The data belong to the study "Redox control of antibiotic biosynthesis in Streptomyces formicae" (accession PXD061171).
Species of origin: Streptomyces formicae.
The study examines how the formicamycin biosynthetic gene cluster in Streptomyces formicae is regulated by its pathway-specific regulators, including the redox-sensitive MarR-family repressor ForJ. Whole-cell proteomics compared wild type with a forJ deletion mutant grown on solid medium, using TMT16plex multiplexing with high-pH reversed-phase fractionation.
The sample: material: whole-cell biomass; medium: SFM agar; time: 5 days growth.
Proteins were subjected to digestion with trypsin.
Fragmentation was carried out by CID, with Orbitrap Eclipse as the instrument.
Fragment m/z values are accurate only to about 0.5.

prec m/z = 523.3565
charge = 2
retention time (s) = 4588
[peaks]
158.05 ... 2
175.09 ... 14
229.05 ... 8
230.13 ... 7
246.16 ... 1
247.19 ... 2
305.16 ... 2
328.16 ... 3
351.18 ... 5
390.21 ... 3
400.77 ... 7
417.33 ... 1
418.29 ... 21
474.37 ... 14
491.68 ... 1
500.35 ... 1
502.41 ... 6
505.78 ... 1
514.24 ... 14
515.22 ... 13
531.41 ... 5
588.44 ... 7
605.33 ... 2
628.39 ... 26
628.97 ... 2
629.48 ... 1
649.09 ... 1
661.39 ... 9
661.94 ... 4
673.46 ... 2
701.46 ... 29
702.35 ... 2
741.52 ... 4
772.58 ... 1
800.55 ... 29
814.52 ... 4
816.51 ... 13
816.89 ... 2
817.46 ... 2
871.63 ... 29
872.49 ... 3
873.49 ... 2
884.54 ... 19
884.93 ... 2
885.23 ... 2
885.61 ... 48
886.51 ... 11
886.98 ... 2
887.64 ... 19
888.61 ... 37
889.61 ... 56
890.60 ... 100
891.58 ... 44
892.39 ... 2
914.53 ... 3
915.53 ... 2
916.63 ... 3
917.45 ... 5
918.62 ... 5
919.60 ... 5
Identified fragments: 175.09 y1; 246.16 y2; 628.39 y6; 418.29 b1; 531.41 b2; 588.44 b3; 701.46 b4; 800.55 b5; 871.63 b6; 229.05 y2-17; 328.16 y3-17; 390.21 a1; 514.24 parent-18^2; 702.35 b4+i; 872.49 b6+i
Candidate sequences: {"(+304.21)-LIGLVAR": 0.99}
Formula: C42[13C]7H89N11[15N]2O11
Theoretical neutral mass: 1044.6980 Da
Precursor neutral mass: 1044.698 Da
Order taken from the database: none